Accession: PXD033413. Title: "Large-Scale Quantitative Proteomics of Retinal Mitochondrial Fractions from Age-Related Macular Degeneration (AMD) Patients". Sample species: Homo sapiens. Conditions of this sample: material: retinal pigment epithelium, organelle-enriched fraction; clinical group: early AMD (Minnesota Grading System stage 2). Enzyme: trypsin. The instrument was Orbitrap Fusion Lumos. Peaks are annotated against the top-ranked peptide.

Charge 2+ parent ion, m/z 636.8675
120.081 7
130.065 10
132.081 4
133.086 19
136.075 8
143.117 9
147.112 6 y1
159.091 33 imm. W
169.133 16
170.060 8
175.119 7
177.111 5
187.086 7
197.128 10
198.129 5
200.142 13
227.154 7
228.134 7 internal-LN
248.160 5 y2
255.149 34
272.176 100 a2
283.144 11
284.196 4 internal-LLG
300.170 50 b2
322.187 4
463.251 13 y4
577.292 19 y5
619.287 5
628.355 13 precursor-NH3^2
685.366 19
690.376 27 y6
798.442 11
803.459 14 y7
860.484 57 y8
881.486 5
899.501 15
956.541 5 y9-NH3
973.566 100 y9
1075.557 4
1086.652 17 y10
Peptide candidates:
1. WLLGLLNSQTK (confidence 99%)
Monoisotopic mass: 1271.7238 Da
Explained intensity: 66%
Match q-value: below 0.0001
Protein match: Malonyl-CoA decarboxylase, mitochondrial (MLYCD, O95822)
Location: 337-347
Observed mass: 1271.720 Da